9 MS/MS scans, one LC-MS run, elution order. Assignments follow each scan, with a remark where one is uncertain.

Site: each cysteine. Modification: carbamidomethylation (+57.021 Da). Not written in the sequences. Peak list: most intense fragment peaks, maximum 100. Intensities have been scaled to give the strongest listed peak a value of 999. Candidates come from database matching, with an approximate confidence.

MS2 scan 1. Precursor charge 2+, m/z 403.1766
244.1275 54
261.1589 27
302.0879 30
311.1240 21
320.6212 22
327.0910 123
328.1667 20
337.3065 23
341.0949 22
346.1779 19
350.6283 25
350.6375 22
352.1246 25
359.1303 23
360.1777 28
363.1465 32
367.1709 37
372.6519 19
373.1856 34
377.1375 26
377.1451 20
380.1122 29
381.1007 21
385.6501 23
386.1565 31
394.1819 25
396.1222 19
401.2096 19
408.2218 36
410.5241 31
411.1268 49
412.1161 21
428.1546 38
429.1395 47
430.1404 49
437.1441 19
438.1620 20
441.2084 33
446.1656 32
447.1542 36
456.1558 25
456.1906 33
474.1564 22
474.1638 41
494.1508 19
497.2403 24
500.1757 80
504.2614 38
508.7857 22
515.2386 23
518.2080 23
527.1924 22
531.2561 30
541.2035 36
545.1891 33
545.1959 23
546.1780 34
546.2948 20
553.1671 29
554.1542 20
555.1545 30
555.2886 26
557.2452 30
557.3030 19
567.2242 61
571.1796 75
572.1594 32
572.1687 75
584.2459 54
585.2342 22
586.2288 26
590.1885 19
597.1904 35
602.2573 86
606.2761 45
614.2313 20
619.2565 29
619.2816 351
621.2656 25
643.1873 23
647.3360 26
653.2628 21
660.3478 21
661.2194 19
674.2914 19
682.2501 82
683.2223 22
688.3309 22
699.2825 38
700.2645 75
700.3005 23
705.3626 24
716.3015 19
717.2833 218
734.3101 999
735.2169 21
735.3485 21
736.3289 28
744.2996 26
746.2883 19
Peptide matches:
#1 ADNN[-17.0265]FNK: 15%
#2 ADN[-17.0265]NFNK: 15%
#3 something else: 70%
Localization is not certain.
Measured neutral mass: 804.339 Da
Peak assignments (top candidate): 734.3101 is y6 | 619.2816 is y5 | 717.2833 is y6-NH3 | 327.0910 is int(DNN[-17.0265]) | 602.2573 is y5-NH3 | 244.1275 is y2-NH3 | 474.1638 is int(DNN[-17.0265]F) | 408.2218 is y3 | 261.1589 is y2 | 545.1959 is b5 | 527.1924 is b5-H2O | 381.1007 is b4-NH3 | 716.3015 is y6-H2O

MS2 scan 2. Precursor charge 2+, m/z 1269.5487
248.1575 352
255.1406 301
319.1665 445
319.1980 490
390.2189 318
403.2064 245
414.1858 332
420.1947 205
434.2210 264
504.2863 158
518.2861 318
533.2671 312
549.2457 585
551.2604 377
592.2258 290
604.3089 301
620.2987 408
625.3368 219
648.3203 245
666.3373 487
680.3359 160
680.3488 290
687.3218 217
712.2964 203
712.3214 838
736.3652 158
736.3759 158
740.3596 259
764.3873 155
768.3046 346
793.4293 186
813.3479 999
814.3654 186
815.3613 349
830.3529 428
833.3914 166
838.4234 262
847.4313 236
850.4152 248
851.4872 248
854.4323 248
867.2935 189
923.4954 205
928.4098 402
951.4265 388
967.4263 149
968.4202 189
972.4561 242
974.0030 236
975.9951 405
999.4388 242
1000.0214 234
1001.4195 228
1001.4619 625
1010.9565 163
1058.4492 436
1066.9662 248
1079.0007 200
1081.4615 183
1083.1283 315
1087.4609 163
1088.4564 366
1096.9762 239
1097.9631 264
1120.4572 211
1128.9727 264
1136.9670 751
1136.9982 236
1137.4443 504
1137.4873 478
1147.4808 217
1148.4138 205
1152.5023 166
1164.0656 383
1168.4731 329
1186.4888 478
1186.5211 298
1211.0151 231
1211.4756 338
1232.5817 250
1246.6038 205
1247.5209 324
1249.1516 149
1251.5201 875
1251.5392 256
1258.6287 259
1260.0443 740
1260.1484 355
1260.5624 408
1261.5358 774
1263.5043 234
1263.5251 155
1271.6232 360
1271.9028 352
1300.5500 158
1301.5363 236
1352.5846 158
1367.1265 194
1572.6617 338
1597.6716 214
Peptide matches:
#1 VFKQ[+0.9840]YAN[+0.9840]DNGVDGEWTYDDATK: 40%
#2 VFKQ[+0.9840]YANDN[+0.9840]GVDGEWTYDDATK: 20%
#3 VFKQ[+0.9840]YANDNGVDGEWTYDDATK as its M+1 isotope: 5%
#4 something else: 35%
Measured neutral mass: 2537.083 Da
Peak assignments (top candidate): 813.3479 is y7 | 712.3214 is y6 | 1136.9670 is b20-H2O²⁺ | 549.2457 is y5 | 1137.4443 is b20-NH3²⁺ | 319.1980 is y3 | 1137.4873 is y20-H2O²⁺ | 1260.5624 is precursor-H2O²⁺ | 951.4265 is b8-NH3 | 248.1575 is y2 | 1211.4756 is y21-NH3²⁺ | 1168.4731 is y10-NH3 | 434.2210 is y4 | 999.4388 is y8 | 1211.0151 is y21-H2O²⁺ | 968.4202 is b8 | 504.2863 is b4 | 1300.5500 is y11

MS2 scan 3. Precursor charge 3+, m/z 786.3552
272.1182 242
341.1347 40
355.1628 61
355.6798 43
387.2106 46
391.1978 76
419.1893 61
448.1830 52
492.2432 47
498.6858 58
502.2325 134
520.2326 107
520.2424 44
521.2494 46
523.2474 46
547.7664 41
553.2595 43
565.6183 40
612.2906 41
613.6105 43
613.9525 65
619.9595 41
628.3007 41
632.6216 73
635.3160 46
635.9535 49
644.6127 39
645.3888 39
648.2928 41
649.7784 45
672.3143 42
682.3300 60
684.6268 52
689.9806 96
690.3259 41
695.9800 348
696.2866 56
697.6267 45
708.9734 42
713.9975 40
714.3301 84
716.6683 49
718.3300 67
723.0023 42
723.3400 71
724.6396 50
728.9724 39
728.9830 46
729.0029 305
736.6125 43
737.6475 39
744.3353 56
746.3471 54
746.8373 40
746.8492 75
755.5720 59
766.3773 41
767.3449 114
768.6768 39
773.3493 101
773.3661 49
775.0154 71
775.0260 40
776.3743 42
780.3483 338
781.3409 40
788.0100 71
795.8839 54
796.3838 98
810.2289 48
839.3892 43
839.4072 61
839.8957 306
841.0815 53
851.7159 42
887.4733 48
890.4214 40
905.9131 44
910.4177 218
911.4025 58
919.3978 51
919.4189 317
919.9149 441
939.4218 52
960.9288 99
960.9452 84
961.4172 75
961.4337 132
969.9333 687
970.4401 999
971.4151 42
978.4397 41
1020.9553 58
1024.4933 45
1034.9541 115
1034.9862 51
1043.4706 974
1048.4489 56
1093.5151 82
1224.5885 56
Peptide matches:
#1 GDVFTCSVMHEALHN[-17.0265]HYTQK: 40%
#2 GDVFTCSVMHEALHNHYTQ[-17.0265]K: 25%
#3 something else: 35%
Localization is not certain.
Measured neutral mass: 2356.044 Da
Peak assignments (top candidate): 970.4401 is y16²⁺ 13C | 1043.4706 is y17²⁺ | 969.9333 is y16²⁺ | 919.9149 is y15²⁺ 13C | 695.9800 is y17³⁺ | 780.3483 is precursor-H2O³⁺ | 919.4189 is y15²⁺ | 729.0029 is y18³⁺ | 910.4177 is y7 | 502.2325 is b5-H2O | 961.4337 is y16-H2O²⁺ 13C | 1034.9541 is y17-NH3²⁺ | 767.3449 is y19³⁺ | 773.3493 is y6 | 960.9288 is y16-H2O²⁺ | 796.3838 is y13²⁺ 13C | 391.1978 is a4 | 746.8492 is y12²⁺ 13C | 961.4172 is y16-NH3²⁺ | 419.1893 is b4 | 795.8839 is y13²⁺ | 746.3471 is y12²⁺ | 448.1830 is int(TCSV) | 492.2432 is a5 | 520.2424 is b5 | 839.3892 is y14²⁺ | 672.3143 is y11-NH3²⁺ | 547.7664 is y9²⁺ | 612.2906 is y10²⁺

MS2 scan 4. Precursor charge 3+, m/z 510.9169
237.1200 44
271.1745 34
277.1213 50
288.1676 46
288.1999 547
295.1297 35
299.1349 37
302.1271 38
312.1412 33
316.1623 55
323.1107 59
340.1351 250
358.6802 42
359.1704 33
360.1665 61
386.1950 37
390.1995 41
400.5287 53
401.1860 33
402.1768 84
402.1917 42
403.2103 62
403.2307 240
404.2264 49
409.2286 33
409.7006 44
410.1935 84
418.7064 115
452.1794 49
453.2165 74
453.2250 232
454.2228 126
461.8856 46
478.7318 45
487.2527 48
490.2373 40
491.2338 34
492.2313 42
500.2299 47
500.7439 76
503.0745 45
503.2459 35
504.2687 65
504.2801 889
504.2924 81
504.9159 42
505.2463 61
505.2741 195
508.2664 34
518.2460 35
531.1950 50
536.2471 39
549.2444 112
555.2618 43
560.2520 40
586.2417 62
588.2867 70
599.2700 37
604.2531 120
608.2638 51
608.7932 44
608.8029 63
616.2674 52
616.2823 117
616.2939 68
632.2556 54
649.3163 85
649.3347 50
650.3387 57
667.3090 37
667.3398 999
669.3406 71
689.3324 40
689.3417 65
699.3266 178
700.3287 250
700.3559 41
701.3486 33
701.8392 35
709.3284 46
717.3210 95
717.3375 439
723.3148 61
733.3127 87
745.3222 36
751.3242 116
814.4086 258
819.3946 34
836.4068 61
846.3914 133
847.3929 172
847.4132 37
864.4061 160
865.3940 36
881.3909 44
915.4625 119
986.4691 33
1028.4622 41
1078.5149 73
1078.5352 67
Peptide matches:
#1 IWH[+15.9949]YTFYTDLR: 45%
#2 IW[+15.9949]HYTFYTDLR: 30%
#3 something else: 25%
Localization is not certain.
Measured neutral mass: 1529.729 Da
Peak assignments (top candidate): 667.3398 is y5 | 504.2801 is y4 | 288.1999 is y2 | 717.3375 is b5 | 814.4086 is y6 | 700.3287 is y10-H2O²⁺ | 403.2307 is y3 | 453.2250 is b3 | 699.3266 is b5-H2O | 864.4061 is b6 | 846.3914 is b6-H2O | 604.2531 is int(WH[+15.9949]YT) | 915.4625 is y7 | 616.2823 is b4 | 1078.5149 is y8 | 616.2939 is y9²⁺ | 689.3417 is a5 | 505.2463 is precursor-NH3³⁺ | 836.4068 is a6 | 649.3347 is y5-H2O | 487.2527 is y4-NH3 | 709.3284 is y10²⁺ | 504.9159 is precursor-H2O³⁺ | 271.1745 is y2-NH3 | 359.1704 is b5²⁺

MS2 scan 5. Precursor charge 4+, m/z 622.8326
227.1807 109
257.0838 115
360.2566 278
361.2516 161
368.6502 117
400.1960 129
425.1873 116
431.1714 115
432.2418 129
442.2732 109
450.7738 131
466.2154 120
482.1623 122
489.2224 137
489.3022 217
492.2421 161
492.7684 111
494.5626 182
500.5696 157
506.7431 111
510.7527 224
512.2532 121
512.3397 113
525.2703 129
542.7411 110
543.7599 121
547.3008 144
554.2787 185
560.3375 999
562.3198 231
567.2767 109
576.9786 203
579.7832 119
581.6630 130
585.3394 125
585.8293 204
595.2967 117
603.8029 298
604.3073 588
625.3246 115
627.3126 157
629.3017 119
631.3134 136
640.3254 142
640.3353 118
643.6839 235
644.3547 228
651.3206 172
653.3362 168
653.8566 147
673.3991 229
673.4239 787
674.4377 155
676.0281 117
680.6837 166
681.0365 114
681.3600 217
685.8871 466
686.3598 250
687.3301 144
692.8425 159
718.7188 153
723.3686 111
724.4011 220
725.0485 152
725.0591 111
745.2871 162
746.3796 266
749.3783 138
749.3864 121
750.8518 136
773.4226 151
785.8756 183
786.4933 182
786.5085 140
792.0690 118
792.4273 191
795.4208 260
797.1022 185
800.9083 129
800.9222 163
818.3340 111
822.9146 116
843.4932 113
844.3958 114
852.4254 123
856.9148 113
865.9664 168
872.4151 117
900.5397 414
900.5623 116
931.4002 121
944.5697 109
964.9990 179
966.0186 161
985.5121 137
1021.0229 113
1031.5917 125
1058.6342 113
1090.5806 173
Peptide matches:
#1 NGFIQSLKDDPSQSANLLAEAK[+14.0157]K: 65%
#2 NGFIQSLKDDPSQSANLLAE[+14.0157]AKK: 15%
#3 NGFIQSLKDDPSQSANLLAEAKK[+14.0157]: 5%
Localization is not certain.
Organism: Staphylococcus aureus
Measured neutral mass: 2487.301 Da
Peak assignments (top candidate): 560.3375 is y5 | 673.4239 is y6 | 685.8871 is y13²⁺ | 360.2566 is y3 | 686.3598 is y19³⁺ | 643.6839 is y18³⁺ | 489.3022 is y4 | 576.9786 is y16³⁺ | 785.8756 is b15-H2O²⁺ | 964.9990 is b18²⁺ | 786.5085 is y7 | 985.5121 is b9-H2O | 750.8518 is b14-NH3²⁺ | 450.7738 is y8²⁺ | 800.9083 is y15²⁺ | 585.3394 is y11-NH3²⁺ | 629.3017 is b6-H2O | 900.5623 is y8 | 1058.6342 is y10 | 442.2732 is y8-NH3²⁺

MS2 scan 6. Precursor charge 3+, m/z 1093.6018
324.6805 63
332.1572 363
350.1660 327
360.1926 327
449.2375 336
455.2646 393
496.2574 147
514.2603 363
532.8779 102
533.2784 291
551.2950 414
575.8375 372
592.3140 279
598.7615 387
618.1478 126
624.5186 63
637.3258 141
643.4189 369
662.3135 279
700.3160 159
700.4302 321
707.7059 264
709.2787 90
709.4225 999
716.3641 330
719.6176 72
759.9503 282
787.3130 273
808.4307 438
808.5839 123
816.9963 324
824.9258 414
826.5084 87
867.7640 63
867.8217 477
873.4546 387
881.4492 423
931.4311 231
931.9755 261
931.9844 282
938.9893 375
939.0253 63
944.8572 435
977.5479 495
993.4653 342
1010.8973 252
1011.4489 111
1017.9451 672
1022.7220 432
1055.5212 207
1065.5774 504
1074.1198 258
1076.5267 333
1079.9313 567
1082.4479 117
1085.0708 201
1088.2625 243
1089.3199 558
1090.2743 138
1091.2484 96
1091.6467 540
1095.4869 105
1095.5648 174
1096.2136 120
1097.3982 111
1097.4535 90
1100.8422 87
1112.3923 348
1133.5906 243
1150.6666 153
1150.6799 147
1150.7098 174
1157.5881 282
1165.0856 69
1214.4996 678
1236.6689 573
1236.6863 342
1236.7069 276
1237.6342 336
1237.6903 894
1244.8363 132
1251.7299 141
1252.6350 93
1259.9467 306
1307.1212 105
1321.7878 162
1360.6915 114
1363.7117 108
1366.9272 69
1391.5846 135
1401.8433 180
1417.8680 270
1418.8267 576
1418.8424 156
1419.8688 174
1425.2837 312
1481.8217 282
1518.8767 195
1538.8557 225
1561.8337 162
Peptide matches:
#1 TFTVTEKPEVIDASELTPAVTTYK[+14.0157]LVINGK: 35%
#2 something else: 65%
Measured neutral mass: 3277.784 Da
Peak assignments: 709.4225 is y13²⁺ | 1065.5774 is y20-NH3²⁺ | 575.8375 is y10²⁺ | 643.4189 is y6 | 332.1572 is b3-H2O | 1236.6863 is y23²⁺ | 449.2375 is b4 | 716.3641 is b13²⁺ | 350.1660 is b3 | 700.4302 is y13-H2O²⁺ | 759.9503 is y14²⁺ | 1157.5881 is b22-NH3²⁺ | 1417.8680 is y13 | 1074.1198 is y20²⁺ | 1518.8767 is y14 | 1150.6799 is y10 | 1360.6915 is b12

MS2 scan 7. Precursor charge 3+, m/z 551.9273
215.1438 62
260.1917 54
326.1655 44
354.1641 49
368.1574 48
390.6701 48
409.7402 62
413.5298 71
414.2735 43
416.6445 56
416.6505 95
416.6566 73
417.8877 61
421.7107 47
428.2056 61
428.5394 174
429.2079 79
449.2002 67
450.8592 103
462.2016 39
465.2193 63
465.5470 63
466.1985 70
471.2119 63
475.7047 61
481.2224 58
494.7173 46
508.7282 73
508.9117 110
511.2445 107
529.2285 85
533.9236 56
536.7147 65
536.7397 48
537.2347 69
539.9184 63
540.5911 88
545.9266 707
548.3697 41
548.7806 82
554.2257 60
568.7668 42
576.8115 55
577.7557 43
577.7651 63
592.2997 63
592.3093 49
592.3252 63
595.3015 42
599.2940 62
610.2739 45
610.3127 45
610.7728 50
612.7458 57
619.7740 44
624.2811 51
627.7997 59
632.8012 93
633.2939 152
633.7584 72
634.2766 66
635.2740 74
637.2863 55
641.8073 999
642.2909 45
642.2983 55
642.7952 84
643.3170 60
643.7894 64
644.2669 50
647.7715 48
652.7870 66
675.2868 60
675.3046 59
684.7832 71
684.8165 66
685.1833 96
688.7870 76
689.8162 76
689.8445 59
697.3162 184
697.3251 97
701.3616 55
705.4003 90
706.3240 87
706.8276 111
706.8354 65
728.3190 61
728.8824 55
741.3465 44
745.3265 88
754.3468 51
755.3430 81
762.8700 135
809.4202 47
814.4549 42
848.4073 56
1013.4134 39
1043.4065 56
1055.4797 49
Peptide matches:
#1 ELEPLDDVICTAIK plus a calcium ion in place of two protons (+37.947 Da), site not determined: 90%
Organism: Candidatus Lokiarchaeum
Measured neutral mass: 1652.760 Da
Peak assignments: 641.8073 is y11²⁺ | 545.9266 is precursor-H2O³⁺ | 633.2939 is y11-NH3²⁺ | 762.8700 is y13²⁺ | 706.8276 is y12²⁺ 13C | 508.9117 is y13³⁺ | 697.3251 is y12-H2O²⁺ | 632.8012 is y11-H2O²⁺ | 705.4003 is y6 | 706.3240 is y12²⁺ | 428.2056 is y11³⁺ | 260.1917 is y2 | 754.3468 is y13-NH3²⁺ | 354.1641 is b3-H2O | 592.3093 is y5 | 536.7397 is y9²⁺ | 414.2735 is y4-H2O

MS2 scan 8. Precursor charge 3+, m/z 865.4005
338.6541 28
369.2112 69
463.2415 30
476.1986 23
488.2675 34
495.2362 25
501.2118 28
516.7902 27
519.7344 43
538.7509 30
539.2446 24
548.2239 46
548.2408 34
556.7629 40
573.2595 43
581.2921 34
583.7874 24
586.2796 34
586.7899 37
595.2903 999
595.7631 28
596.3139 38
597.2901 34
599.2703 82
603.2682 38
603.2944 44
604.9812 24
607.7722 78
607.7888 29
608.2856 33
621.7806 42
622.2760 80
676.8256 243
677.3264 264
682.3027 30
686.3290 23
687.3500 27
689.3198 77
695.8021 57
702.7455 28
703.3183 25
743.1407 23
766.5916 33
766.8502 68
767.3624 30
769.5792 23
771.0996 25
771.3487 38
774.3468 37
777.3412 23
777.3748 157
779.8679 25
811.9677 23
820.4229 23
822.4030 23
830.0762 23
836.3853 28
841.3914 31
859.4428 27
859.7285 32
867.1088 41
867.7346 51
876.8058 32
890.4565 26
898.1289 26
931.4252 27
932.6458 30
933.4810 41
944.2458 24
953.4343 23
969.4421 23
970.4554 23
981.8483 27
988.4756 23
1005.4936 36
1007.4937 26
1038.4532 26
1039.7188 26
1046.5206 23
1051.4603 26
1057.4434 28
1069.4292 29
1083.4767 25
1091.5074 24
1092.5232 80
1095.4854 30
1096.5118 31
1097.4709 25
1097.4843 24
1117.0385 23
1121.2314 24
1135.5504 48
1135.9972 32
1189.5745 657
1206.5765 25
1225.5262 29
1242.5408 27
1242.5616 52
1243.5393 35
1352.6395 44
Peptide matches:
#1 SVSLTCM[+31.9898]INGFYPSDISVEWEK: 40%
#2 something else: 60%
Measured neutral mass: 2593.180 Da
Peak assignments: 595.2903 is y10²⁺ | 1189.5745 is y10 | 677.3264 is y11²⁺ 13C | 676.8256 is y11²⁺ | 777.3748 is y6 | 1092.5232 is y9 | 369.2112 is b4-H2O | 1352.6395 is y11 | 573.2595 is y4-H2O | 1005.4936 is y8 | 1243.5393 is b11 13C | 586.2796 is y10-H2O²⁺ | 488.2675 is b5 | 859.7285 is precursor-NH3³⁺ | 1095.4854 is b10 | 1225.5262 is b11-NH3 | 836.3853 is y21³⁺ | 1242.5408 is b11 | 890.4565 is y7 | 1038.4532 is b9 | 988.4756 is y8-NH3

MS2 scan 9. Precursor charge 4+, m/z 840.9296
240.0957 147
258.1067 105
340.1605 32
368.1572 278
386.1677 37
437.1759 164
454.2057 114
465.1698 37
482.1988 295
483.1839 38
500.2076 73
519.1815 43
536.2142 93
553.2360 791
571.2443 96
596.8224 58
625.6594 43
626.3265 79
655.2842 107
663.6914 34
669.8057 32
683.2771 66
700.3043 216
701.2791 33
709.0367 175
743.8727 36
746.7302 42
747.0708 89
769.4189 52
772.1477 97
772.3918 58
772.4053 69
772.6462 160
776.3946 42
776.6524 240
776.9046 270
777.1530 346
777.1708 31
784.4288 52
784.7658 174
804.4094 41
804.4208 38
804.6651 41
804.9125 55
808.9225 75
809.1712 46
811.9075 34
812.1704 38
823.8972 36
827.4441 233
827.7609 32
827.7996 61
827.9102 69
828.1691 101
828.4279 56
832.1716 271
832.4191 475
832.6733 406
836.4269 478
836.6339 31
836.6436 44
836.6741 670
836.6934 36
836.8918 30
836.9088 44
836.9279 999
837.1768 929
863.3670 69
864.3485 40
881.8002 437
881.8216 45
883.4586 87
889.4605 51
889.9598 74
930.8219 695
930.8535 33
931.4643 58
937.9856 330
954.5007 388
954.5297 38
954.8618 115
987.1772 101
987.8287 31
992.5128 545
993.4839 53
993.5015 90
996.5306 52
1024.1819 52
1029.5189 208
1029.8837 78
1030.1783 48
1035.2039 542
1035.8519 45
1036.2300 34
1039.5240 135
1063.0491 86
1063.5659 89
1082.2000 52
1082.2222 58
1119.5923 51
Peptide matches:
#1 EQQNAFYEILHLPNLTEEQRN[+0.9840]GFIQSLK: 55%
#2 EQQNAFYEILHLPNLTEEQRNGFIQ[+0.9840]SLK: 15%
#3 EQQNAFYEILHLPN[+0.9840]LTEEQRNGFIQSLK: 10%
#4 EQQNAFYEILHLPNLTEEQ[+0.9840]RNGFIQSLK: 5%
#5 something else: 15%
Localization is not certain.
Organism: Staphylococcus aureus
Measured neutral mass: 3359.689 Da
Peak assignments (top candidate): 553.2360 is b5-H2O | 930.8219 is y23³⁺ | 836.6741 is precursor-NH3⁴⁺ | 992.5128 is y25³⁺ | 1035.2039 is y26³⁺ | 836.4269 is precursor-H2O⁴⁺ | 881.8002 is y22³⁺ | 954.5007 is y24³⁺ | 777.1530 is y26⁴⁺ 13C2 | 937.9856 is y16²⁺ | 482.1988 is b4-H2O | 368.1572 is b3-H2O | 776.9046 is y26⁴⁺ 13C | 776.6524 is y26⁴⁺ | 827.4441 is y21³⁺ | 700.3043 is b6-H2O | 709.0367 is y18³⁺ | 240.0957 is b2-H2O | 258.1067 is b2 | 571.2443 is b5 | 747.0708 is y19³⁺ 13C | 1063.0491 is y18²⁺ | 889.9598 is y15²⁺ 13C | 500.2076 is b4 | 863.3670 is b7-H2O | 784.4288 is y20³⁺ | 889.4605 is y15²⁺ | 1119.5923 is y19²⁺ | 625.6594 is y16³⁺ | 746.7302 is y19³⁺ | 864.3485 is b7-NH3 | 483.1839 is b4-NH3 | 386.1677 is b3 | 743.8727 is b12²⁺

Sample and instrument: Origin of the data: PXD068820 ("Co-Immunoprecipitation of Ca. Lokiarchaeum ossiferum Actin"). The biological source of the sample is Candidatus Lokiarchaeum ossiferum. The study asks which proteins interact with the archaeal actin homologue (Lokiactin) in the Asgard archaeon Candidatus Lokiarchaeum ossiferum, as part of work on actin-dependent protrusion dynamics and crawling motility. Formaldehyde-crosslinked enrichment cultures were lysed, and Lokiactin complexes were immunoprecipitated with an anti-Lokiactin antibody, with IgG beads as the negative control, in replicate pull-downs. Sample details: material: formaldehyde-crosslinked cell lysate; treatment: anti-Lokiactin antibody pull-down; extract: immunoprecipitation, on-bead digest. Digestion of the proteins employed trypsin. The instrument in this experiment was timsTOF HT.